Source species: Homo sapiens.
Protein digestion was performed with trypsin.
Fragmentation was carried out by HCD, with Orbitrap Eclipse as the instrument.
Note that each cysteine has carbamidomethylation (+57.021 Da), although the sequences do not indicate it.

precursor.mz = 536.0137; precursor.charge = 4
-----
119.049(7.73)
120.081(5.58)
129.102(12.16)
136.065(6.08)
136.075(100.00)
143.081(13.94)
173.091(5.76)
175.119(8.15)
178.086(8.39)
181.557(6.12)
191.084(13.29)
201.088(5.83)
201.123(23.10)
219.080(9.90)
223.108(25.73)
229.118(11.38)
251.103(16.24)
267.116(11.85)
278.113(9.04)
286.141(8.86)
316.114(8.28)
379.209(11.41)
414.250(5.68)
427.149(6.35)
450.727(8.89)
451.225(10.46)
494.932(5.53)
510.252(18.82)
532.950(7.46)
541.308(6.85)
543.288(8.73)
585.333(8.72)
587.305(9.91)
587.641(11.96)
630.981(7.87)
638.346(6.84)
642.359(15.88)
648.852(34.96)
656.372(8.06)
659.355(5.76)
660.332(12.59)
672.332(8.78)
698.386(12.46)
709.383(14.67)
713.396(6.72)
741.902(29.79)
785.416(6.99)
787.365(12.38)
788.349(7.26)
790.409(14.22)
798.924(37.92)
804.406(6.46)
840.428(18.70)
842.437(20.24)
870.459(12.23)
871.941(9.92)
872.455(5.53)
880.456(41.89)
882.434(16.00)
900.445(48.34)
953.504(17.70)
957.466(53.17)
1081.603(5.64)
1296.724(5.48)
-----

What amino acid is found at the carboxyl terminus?
R, arginine.

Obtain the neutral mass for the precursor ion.
2140.026 Da, from (m/z − 1.00728) × 4.

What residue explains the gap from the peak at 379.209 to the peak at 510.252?
The residue matching the gap of 131.043 is methionine (M), residue mass 131.040.

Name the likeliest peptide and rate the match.
YSMYNSVSQKLMAKMGFR, high, 99%

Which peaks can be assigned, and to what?
120.08 = imm(F), 136.08 = imm(Y), 175.12 = y1, 191.08 = internal SM-CO, 219.08 = internal SM, 223.11 = a2, 251.10 = b2, 278.11 = internal YN, 379.21 = y3, 494.93 = y13^3+, 510.25 = y4, 532.95 = y14^3+, 541.31 = y9^2+, 587.31 = y15^3+, 587.64 = y15^3+ iso1, 630.98 = y16^3+, 638.35 = y5, 648.85 = y11^2+, 698.39 = y12^2+, 709.38 = y6, 741.90 = y13^2+, 790.41 = y14-NH3^2+, 798.92 = y14^2+, 840.43 = y7, 871.94 = y15-NH3^2+, 880.46 = y15^2+, 953.50 = y8, 1081.60 = y9

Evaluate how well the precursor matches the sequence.
m/z calculated: 536.0140. Resulting error: -0.5 ppm.

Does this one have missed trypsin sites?
2 missed: after K10 and K14.

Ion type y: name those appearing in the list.
y1, y3, y4, y5, y6, y7, y8, y9, y11, y12, y13, y14, y15 and y16.

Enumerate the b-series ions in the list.
b2.